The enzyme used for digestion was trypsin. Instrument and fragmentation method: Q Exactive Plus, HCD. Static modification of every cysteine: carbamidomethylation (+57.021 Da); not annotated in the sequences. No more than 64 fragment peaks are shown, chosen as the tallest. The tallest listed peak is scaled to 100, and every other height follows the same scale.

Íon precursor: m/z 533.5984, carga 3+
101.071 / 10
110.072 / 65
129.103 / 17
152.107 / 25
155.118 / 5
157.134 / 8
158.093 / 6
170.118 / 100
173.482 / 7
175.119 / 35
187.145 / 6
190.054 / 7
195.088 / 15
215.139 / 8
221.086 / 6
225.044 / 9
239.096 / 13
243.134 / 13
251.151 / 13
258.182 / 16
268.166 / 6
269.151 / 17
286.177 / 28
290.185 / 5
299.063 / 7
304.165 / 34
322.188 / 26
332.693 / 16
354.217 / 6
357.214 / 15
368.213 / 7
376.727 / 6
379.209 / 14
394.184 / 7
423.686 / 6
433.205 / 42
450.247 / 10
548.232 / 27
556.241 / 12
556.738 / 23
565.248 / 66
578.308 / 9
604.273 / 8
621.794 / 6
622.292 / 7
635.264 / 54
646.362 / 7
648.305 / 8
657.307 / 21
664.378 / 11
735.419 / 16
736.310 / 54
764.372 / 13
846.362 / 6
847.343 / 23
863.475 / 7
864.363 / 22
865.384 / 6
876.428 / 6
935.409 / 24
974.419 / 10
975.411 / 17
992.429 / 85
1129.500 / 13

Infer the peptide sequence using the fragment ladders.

Precursor: m/z 533.5984; charge: 3+; neutral mass: 1597.773 Da.

y series from the C-terminal end, starting value H2O + H+ (19.018):
y1 175.119: +156.101 = R
y2 304.165: +129.046 = E
y3 433.205: +129.040 = E
y4 548.232: +115.027 = D
y5 635.264: +87.032 = S
y6 736.310: +101.046 = T
y7 864.363: +128.053 = Q
y8 935.409: +71.046 = A
y9 992.429: +57.020 = G
y10 1129.500: +137.071 = H
Gap from the last y ion to MH+: 469.28 = an unread stretch

From the N-terminus, the b series, with one proton (1.007) as its origin:
b ion 286.177: +285.170 = an unread stretch
b ion 357.214: +71.037 = A
b ion 664.378: +307.164 = an unread stretch
b ion 735.419: +71.041 = A
b ion 863.475: +128.056 = Q

Between the cleavages of b 357.214 and y 1129.500, by the precursor mass: 113.07 = L/I

So far the sequence reads (285.170 Da)ALHGAQTSDEER, with masses in place of the unread parts. Each L may be isoleucine.

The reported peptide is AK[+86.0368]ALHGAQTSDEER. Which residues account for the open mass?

285.170: AK[+86.0368], 285.169 by calculation
Total: 1597.770 Da calculated, 1597.773 Da from the precursor.

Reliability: 90%
Peak labels:
992.429  y9+
565.248  y10++
110.072  imm(H)
736.310  y6+
635.264  y5+
433.205  y3+
175.119  y1+
304.165  y2+
286.177  b2+
548.232  y4+
322.188  internal ALH
935.409  y8+
556.738  y10-NH3++
847.343  y7-NH3+
864.363  y7+
657.307  y12++
975.411  y9-NH3+
269.151  b2-NH3+
735.419  b7+
258.182  a2+
332.693  b6++
195.088  internal HG
357.214  b3+
379.209  internal ALHG
251.151  internal LH
764.372  y13++
1129.500  y10+
556.241  y10-H2O++
664.378  b6+
101.071  imm(Q)
974.419  y9-H2O+
622.292  y11++ M+1
368.213  b7++
863.475  b8+
394.184  internal HGAQ
646.362  b6-H2O+
621.794  y11++
268.166  b2-H2O+
846.362  y7-H2O+
423.686  y7-H2O++
158.093  y1-NH3+